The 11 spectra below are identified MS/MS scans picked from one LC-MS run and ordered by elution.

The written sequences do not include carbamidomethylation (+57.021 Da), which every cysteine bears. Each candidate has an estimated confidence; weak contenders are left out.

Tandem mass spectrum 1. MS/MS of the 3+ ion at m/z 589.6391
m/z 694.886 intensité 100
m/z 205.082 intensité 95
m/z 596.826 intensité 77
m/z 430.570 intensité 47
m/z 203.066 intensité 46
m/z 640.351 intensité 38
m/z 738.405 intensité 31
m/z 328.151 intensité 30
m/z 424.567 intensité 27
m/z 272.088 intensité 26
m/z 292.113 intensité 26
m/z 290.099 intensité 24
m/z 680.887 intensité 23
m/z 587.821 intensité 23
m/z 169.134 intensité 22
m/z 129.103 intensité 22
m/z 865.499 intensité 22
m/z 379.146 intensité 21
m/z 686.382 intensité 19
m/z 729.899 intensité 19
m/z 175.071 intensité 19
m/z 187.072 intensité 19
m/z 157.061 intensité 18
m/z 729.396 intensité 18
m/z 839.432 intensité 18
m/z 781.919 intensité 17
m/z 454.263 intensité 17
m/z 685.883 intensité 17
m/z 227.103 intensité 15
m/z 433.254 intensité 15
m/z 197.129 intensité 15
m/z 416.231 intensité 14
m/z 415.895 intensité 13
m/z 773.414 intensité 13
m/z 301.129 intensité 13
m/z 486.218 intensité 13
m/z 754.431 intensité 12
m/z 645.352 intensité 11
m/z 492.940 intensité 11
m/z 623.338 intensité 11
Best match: RKPSGNPKPETPVSSDA
Confidence: secure
Molecular formula: C74H123N23O27
Matched intensity: 78%
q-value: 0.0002
Protein: ATP-dependent RNA helicase SrmB (srmB, A0A6L9JNU2)
Organism: Photorhabdus laumondii
Residues whose order the peaks leave open: R1-N6, P7-K8, P9-T11
Interpreted peaks: 157.061 = internal SS-H2O, 169.134 = internal PV-CO, 175.071 = internal SS, 187.072 = y2-H2O, 197.129 = internal PV, 203.066 = internal SD, 205.082 = y2, 227.103 = internal PE, 272.088 = internal SSD-H2O, 290.099 = internal SSD, 292.113 = y3, 328.151 = internal PET, 379.146 = y4, 433.254 = b8 2+, 486.218 = internal PVSSD, 587.821 = b11-H2O 2+, 596.826 = b11 2+, 640.351 = b6, 645.352 = b12 2+, 685.883 = b13-H2O 2+, 686.382 = b13-H2O 2+ M+1, 694.886 = b13 2+, 729.396 = b14-H2O 2+, 729.899 = b14-H2O 2+ M+1, 738.405 = b14 2+, 781.919 = b15 2+, 839.432 = b16 2+, 865.499 = b8

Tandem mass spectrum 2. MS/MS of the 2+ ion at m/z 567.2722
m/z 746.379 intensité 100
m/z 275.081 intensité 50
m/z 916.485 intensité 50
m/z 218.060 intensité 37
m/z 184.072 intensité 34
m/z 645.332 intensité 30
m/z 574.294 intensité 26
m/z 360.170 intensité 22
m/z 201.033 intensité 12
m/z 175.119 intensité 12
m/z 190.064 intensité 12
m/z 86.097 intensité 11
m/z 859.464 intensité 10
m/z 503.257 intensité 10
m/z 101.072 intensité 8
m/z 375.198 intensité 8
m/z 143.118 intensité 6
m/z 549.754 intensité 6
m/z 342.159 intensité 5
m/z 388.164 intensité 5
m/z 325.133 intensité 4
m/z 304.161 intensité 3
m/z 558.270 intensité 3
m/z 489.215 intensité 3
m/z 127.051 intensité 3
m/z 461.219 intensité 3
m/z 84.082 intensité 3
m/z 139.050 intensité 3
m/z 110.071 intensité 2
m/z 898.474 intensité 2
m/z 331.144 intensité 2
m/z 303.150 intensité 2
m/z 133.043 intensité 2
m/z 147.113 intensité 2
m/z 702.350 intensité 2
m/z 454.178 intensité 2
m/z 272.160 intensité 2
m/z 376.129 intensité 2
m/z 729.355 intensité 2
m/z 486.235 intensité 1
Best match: GCGITAAQAER
Confidence: secure
Molecular formula: C44H76N16O17S
Matched intensity: 82%
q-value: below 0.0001
Protein: Glycine--tRNA ligase beta subunit (glyS, Q7MB99)
Organism: Photorhabdus laumondii
Residues whose order the peaks leave open: G1-C2
Interpreted peaks: 86.097 = immonium L/I, 101.072 = immonium Q, 133.043 = immonium C(cam), 175.119 = y1, 190.064 = a2, 218.060 = b2, 272.160 = internal GIT, 275.081 = b3, 304.161 = y2, 331.144 = internal CGI, 360.170 = a4, 375.198 = y3, 388.164 = b4, 461.219 = a5, 486.235 = y4-NH3, 489.215 = b5, 503.257 = y4, 558.270 = precursor-H2O 2+, 574.294 = y5, 645.332 = y6, 729.355 = y7-NH3, 746.379 = y7, 859.464 = y8, 898.474 = y9-H2O, 916.485 = y9

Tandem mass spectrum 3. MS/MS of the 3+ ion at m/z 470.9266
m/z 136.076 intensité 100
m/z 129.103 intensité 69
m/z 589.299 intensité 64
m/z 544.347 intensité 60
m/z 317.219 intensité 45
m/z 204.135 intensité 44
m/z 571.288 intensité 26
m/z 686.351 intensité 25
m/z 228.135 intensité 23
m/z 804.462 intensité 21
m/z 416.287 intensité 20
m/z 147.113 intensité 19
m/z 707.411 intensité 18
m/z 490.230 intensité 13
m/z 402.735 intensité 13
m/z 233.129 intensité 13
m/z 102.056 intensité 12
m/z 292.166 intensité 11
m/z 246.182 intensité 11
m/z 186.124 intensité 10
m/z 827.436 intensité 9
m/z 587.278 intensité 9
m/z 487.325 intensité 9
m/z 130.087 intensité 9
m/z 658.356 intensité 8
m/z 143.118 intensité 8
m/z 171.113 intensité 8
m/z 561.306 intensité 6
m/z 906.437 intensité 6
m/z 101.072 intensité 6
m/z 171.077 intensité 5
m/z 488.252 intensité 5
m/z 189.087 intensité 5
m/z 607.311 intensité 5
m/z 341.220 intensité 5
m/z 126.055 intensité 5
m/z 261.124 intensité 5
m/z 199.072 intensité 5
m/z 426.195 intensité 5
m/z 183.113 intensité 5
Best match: ESYKVPYGAVLGK
Confidence: secure
Molecular formula: C66H103N15O19
Matched intensity: 87%
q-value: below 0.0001
Protein: DNA-directed RNA polymerase subunit beta' (rpoC, Q7N9A3)
Organism: Photorhabdus laumondii
Residues whose order the peaks leave open: E1-V5
Interpreted peaks: 102.056 = a1, 129.103 = y1-H2O, 130.087 = y1-NH3, 136.076 = immonium Y, 143.118 = internal AV-CO, 147.113 = y1, 171.113 = internal AV, 186.124 = y2-H2O, 189.087 = a2, 199.072 = b2-H2O, 204.135 = y2, 228.135 = internal GAV, 233.129 = internal PY-CO, 261.124 = internal PY, 292.166 = internal YK, 317.219 = y3, 341.220 = internal GAVL, 402.735 = y8 2+, 416.287 = y4, 487.325 = y5, 488.252 = internal PYGAV, 490.230 = b4-H2O, 544.347 = y6, 589.299 = b5-H2O, 607.311 = b5, 686.351 = b6-H2O, 707.411 = y7, 804.462 = y8, 906.437 = b8-H2O

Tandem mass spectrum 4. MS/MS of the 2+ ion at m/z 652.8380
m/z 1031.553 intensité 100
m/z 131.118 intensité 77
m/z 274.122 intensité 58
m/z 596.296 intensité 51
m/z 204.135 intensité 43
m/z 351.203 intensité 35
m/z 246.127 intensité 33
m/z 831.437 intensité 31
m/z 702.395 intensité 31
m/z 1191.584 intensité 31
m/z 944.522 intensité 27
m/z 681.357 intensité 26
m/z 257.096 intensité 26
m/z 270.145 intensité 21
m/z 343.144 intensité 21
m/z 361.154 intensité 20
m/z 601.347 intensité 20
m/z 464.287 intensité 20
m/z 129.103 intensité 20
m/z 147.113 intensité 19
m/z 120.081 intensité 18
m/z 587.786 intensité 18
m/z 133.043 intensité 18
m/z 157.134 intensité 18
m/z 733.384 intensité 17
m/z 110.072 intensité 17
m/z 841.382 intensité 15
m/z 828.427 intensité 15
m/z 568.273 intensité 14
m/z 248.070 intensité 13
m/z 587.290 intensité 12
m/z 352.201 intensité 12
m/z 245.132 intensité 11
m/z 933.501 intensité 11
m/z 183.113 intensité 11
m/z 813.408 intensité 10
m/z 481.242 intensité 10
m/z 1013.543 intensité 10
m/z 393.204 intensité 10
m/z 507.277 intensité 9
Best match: ICSLETHLFGK
Confidence: probable
Other possibilities: ICSLETHIFGK - outside chance
Mass alone cannot separate the I and L versions.
Molecular formula: C58H93N15O17S
Matched intensity: 73%
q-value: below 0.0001
Residues whose order the peaks leave open: none
Interpreted peaks (first sequence): 110.072 = immonium H, 120.081 = immonium F, 129.103 = y1-H2O, 133.043 = immonium C(cam), 147.113 = y1, 204.135 = y2, 246.127 = a2, 248.070 = internal CS, 274.122 = b2, 343.144 = b3-H2O, 351.203 = y3, 352.201 = internal THL, 361.154 = b3, 464.287 = y4, 481.242 = internal LETH, 507.277 = y9-H2O 2+, 587.290 = y10-H2O 2+, 587.786 = y10-NH3 2+, 596.296 = y10 2+, 601.347 = y5, 702.395 = y6, 831.437 = y7, 841.382 = b7, 944.522 = y8, 1013.543 = y9-H2O, 1031.553 = y9, 1191.584 = y10

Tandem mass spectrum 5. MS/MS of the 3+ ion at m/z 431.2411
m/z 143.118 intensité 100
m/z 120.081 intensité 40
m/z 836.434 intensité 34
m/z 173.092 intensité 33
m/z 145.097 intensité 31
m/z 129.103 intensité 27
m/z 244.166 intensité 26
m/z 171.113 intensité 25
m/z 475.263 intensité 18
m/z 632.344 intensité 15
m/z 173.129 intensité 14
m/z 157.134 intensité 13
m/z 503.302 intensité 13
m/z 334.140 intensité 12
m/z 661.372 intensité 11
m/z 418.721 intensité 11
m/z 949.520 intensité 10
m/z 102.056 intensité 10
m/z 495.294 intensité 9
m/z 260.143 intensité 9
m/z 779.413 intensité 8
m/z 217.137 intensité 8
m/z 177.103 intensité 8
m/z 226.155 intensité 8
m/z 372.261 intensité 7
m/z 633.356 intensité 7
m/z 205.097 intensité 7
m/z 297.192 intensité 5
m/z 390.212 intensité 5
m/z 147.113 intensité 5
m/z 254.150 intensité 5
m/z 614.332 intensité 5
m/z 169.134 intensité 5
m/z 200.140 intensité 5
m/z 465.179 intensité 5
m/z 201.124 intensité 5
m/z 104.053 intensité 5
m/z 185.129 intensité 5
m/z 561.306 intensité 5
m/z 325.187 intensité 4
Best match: GLTALGFEMKPK
Confidence: secure
Molecular formula: C59H98N14O16S
Matched intensity: 91%
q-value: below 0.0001
Protein: Photorhabdus luminescens subsp. laumondii TTO1 complete genome segment 10/17 (plu2950, Q7N2X3)
Organism: Photorhabdus laumondii
Residues whose order the peaks leave open: G1-L2, T3-A4
Interpreted peaks: 102.056 = immonium E, 104.053 = immonium M, 120.081 = immonium F, 129.103 = y1-H2O, 143.118 = a2, 145.097 = internal TA-CO, 147.113 = y1, 157.134 = internal AL-CO, 171.113 = b2, 173.092 = internal TA, 177.103 = internal GF-CO, 185.129 = internal AL, 205.097 = internal GF, 226.155 = y2-H2O, 244.166 = y2, 254.150 = b3-H2O, 260.143 = internal MK, 325.187 = b4-H2O, 334.140 = internal GFE, 372.261 = y3, 390.212 = y6 2+, 418.721 = y7 2+, 465.179 = internal GFEM, 475.263 = y8 2+, 495.294 = b6-H2O, 503.302 = y4, 561.306 = y10 2+, 614.332 = y5-H2O, 632.344 = y5, 633.356 = y5 M+1, 779.413 = y6, 836.434 = y7, 949.520 = y8

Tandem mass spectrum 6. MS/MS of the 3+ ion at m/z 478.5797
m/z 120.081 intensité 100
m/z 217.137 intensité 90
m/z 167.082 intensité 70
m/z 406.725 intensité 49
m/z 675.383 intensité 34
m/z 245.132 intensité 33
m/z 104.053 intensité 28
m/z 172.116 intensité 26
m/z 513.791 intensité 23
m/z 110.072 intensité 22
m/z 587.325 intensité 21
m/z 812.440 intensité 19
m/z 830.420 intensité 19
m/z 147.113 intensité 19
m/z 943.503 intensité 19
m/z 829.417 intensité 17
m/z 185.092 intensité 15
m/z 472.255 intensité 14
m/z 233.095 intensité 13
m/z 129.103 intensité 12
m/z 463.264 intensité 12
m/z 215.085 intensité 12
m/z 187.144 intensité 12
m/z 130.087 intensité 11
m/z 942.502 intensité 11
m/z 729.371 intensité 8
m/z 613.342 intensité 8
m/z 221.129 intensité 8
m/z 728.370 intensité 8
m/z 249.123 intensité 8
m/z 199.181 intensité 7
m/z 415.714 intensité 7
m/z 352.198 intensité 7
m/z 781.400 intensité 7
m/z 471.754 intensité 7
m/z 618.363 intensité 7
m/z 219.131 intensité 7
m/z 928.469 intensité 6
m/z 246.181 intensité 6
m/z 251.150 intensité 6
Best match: EMFTLHGPQFVK
Confidence: secure
Molecular formula: C67H100N16O17S
Matched intensity: 52%
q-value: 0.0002
Protein: Orotidine 5'-phosphate decarboxylase (pyrF, Q7N4C1)
Organism: Photorhabdus laumondii
Residues whose order the peaks leave open: E1-M2, P8-F10
Interpreted peaks: 104.053 = immonium M, 110.072 = immonium H, 120.081 = immonium F, 129.103 = y1-H2O, 130.087 = y1-NH3, 147.113 = y1, 221.129 = internal FT-CO, 233.095 = a2, 246.181 = y2, 249.123 = internal FT, 251.150 = internal LH, 352.198 = internal TLH, 406.725 = y7 2+, 463.264 = y8 2+, 472.255 = internal PQFV, 513.791 = y9 2+, 587.325 = y10 2+, 618.363 = y5, 675.383 = y6, 812.440 = y7
Probable co-eluting peptide: MIMLLTDSHTIR, 3+, precursor 477.59. Ions: 245.132 = b2, 613.342 = y5, 728.370 = y6, 829.417 = y7, 942.502 = y8

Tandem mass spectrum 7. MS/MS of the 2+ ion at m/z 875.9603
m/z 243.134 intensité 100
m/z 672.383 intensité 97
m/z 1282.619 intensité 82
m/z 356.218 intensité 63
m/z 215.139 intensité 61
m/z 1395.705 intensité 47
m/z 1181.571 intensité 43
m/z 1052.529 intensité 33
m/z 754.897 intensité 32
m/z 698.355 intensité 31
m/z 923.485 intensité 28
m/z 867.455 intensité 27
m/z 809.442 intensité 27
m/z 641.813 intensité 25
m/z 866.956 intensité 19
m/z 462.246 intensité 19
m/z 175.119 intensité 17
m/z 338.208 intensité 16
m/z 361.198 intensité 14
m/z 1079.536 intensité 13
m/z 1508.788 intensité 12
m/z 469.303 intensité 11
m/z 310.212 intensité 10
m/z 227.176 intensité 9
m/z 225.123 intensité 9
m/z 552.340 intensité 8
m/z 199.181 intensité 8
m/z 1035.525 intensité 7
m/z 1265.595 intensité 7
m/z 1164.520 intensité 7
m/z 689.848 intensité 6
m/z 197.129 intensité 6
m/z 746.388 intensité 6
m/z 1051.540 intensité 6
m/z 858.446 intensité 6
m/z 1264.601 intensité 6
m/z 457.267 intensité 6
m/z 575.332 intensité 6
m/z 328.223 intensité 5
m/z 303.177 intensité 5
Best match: EIILTEENHPLTWR
Confidence: secure
Molecular formula: C79H123N21O24
Matched intensity: 96%
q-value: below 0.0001
Protein: NADH-quinone oxidoreductase subunit F (nuoF, A0A6L9JQD7)
Organism: Photorhabdus laumondii
Residues whose order the peaks leave open: E1-I2
Interpreted peaks: 175.119 = y1, 199.181 = internal II-CO, 215.139 = a2, 225.123 = b2-H2O, 227.176 = internal II, 243.134 = b2, 328.223 = a3, 338.208 = b3-H2O, 356.218 = b3, 361.198 = y2, 457.267 = internal ILTE, 462.246 = y3, 469.303 = b4, 552.340 = b5-H2O, 575.332 = y4, 641.813 = y10 2+, 672.383 = y5, 689.848 = y11-NH3 2+, 698.355 = y11 2+, 746.388 = y12-NH3 2+, 754.897 = y12 2+, 809.442 = y6, 866.956 = precursor-H2O 2+, 867.455 = precursor-NH3 2+, 923.485 = y7, 1051.540 = a9, 1052.529 = y8, 1079.536 = b9, 1181.571 = y9, 1264.601 = y10-H2O, 1265.595 = y10-NH3, 1282.619 = y10, 1395.705 = y11, 1508.788 = y12

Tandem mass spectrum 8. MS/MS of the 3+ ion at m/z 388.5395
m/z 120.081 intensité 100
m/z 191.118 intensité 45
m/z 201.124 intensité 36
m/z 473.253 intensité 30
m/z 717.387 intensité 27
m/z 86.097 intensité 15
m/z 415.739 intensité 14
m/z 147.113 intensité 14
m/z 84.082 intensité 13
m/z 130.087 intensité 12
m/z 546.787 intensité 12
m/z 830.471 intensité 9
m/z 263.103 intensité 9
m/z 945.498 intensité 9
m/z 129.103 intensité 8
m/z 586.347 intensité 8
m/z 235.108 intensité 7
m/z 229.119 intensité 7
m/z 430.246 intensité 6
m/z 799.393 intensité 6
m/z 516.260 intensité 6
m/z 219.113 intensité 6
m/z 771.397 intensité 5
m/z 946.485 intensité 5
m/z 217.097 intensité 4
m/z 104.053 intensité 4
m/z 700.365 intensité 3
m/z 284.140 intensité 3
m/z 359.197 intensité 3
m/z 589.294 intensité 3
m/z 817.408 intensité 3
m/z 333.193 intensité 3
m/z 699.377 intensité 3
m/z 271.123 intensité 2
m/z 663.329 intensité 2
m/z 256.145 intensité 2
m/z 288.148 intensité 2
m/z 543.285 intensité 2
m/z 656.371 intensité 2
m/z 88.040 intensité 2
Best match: AFDLMRPWK
Confidence: secure
Molecular formula: C55H82N14O12S
Matched intensity: 92%
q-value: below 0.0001
Protein: Precorrin-3B C(17)-methyltransferase (GPY51_10610, A0A6L9JIR7)
Organism: Photorhabdus laumondii
Residues whose order the peaks leave open: none
Interpreted peaks: 84.082 = immonium K-NH3, 86.097 = immonium L/I, 88.040 = immonium D, 104.053 = immonium M, 120.081 = immonium F, 129.103 = y1-H2O, 130.087 = y1-NH3, 147.113 = y1, 191.118 = a2, 201.124 = internal DL-CO, 219.113 = b2, 229.119 = internal DL, 235.108 = internal FD-CO, 256.145 = internal PW-CO, 263.103 = internal FD, 284.140 = internal PW, 288.148 = internal MR, 333.193 = y2, 359.197 = y5 2+, 415.739 = y6 2+, 430.246 = y3, 473.253 = y7 2+, 516.260 = internal DLMR, 546.787 = y8 2+, 586.347 = y4, 700.365 = y5-NH3, 717.387 = y5, 830.471 = y6, 945.498 = y7

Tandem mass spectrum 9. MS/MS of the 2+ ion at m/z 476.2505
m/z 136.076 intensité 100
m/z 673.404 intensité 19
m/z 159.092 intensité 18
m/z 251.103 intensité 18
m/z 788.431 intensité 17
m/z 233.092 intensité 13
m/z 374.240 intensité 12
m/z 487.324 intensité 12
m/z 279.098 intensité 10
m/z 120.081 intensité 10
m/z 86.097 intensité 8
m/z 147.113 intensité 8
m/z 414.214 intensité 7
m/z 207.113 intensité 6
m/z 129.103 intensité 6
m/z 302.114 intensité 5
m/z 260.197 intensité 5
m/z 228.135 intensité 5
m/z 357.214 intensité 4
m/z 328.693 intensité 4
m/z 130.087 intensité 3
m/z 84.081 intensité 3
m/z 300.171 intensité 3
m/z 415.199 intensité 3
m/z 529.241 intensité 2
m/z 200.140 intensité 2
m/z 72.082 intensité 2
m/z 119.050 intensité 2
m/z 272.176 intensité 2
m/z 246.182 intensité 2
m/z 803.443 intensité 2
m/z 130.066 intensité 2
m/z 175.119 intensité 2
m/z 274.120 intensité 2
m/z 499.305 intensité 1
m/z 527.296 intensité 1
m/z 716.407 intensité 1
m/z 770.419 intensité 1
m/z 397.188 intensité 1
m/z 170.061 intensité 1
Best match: YDWLNLK
Confidence: secure
Molecular formula: C46H66N10O12
Matched intensity: 86%
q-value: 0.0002
Protein: Carboxy terminal-processing peptidase (GPY51_20545, A0A6L9JP89)
Organism: Photorhabdus laumondii
Residues whose order the peaks leave open: none
Interpreted peaks: 84.081 = immonium K-NH3, 86.097 = immonium L/I, 129.103 = y1-H2O, 130.087 = y1-NH3, 136.076 = immonium Y, 147.113 = y1, 159.092 = immonium W, 200.140 = internal LN-CO, 228.135 = internal LN, 251.103 = a2, 260.197 = y2, 272.176 = internal WL-CO, 274.120 = internal DW-CO, 279.098 = b2, 300.171 = internal WL, 302.114 = internal DW, 328.693 = y5-NH3 2+, 357.214 = y3-NH3, 374.240 = y3, 414.214 = internal WLN, 415.199 = internal DWL, 487.324 = y4, 527.296 = internal WLNL, 529.241 = internal DWLN, 673.404 = y5, 770.419 = y6-H2O, 788.431 = y6

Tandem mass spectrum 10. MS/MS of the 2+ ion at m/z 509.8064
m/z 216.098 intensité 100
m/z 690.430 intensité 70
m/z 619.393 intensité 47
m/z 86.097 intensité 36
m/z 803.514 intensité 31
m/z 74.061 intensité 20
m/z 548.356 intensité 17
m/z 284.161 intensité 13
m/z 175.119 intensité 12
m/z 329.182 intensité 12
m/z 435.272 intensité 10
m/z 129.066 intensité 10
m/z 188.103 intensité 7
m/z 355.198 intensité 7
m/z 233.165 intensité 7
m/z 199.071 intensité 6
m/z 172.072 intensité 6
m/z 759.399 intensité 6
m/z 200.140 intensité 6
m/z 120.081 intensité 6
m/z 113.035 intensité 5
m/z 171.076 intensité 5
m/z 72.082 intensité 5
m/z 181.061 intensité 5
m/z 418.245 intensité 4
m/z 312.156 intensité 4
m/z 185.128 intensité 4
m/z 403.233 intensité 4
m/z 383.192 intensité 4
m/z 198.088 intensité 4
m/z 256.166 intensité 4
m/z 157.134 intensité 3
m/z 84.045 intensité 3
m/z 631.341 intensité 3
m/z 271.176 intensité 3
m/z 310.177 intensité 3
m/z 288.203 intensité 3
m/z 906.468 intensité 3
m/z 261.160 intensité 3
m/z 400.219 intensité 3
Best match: TNIAAIFIR
Confidence: secure
Molecular formula: C47H79N13O12
Matched intensity: 84%
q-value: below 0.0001
Protein: Fatty acid metabolism regulator protein (fadR, Q7N3Z5)
Organism: Photorhabdus laumondii
Residues whose order the peaks leave open: T1-N2
Interpreted peaks: 74.061 = a1, 86.097 = immonium L/I, 120.081 = immonium F, 157.134 = internal IA-CO, 175.119 = y1, 185.128 = internal IA, 188.103 = a2, 198.088 = b2-H2O, 199.071 = b2-NH3, 216.098 = b2, 233.165 = internal IF-CO, 256.166 = internal IAA, 261.160 = internal IF, 271.176 = y2-NH3, 288.203 = y2, 312.156 = b3-NH3, 329.182 = b3, 383.192 = b4-NH3, 400.219 = b4, 403.233 = internal AAIF, 418.245 = y3-NH3, 435.272 = y3, 548.356 = y4, 619.393 = y5, 690.430 = y6, 803.514 = y7

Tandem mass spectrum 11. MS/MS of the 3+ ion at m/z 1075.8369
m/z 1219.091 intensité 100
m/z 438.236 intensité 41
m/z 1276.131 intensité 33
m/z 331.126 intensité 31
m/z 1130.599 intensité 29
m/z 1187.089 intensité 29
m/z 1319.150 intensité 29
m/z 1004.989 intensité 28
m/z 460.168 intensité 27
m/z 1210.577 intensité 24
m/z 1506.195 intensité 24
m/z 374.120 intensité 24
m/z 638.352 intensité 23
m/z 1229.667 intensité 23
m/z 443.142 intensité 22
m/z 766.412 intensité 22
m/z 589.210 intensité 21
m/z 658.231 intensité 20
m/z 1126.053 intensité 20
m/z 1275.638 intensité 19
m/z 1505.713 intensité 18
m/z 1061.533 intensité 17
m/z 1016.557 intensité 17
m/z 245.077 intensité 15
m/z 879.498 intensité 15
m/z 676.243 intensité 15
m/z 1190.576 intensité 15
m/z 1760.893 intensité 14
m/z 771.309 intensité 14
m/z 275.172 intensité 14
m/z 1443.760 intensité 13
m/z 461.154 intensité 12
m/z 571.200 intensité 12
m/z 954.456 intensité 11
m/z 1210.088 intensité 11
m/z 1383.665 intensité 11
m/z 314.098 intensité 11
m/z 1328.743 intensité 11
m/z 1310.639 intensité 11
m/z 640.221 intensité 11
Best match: SQDEESIGEELTM(ox)STEDVVNHIQSIYQK
Confidence: probable
Molecular formula: C134H213N35O55S
Matched intensity: 99%
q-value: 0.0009
Protein: PAS domain-containing protein (GPY51_20125, A0A6L9JNZ1)
Organism: Photorhabdus laumondii
Residues whose order the peaks leave open: S1-Q2, S14-E16, S24-I25, Q27-K28
Interpreted peaks: 245.077 = internal DE, 275.172 = y2, 314.098 = b3-NH3, 331.126 = b3, 374.120 = internal DEE, 438.236 = y3, 443.142 = b4-NH3, 460.168 = b4, 461.154 = internal DEES, 571.200 = b5-H2O, 589.210 = b5, 638.352 = y5, 658.231 = b6-H2O, 676.243 = b6, 766.412 = y6, 771.309 = b7-H2O, 879.498 = y7, 954.456 = y16 2+, 1004.989 = y17 2+, 1016.557 = y8, 1061.533 = y18 2+, 1126.053 = y19 2+, 1130.599 = y9, 1187.089 = y21-CH4SO 2+, 1190.576 = y20 2+, 1210.088 = y21-H2O 2+, 1210.577 = y21-NH3 2+, 1219.091 = y21 2+, 1229.667 = y10, 1275.638 = y22 2+, 1276.131 = y22 2+ M+1, 1310.639 = y23-NH3 2+, 1319.150 = y23 2+, 1328.743 = y11, 1383.665 = y24 2+, 1443.760 = y12, 1505.713 = y26 2+, 1506.195 = y26 2+ M+1, 1760.893 = y15

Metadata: This one is from Photorhabdus laumondii. The enzyme used for digestion was trypsin. Instrument | Q Exactive.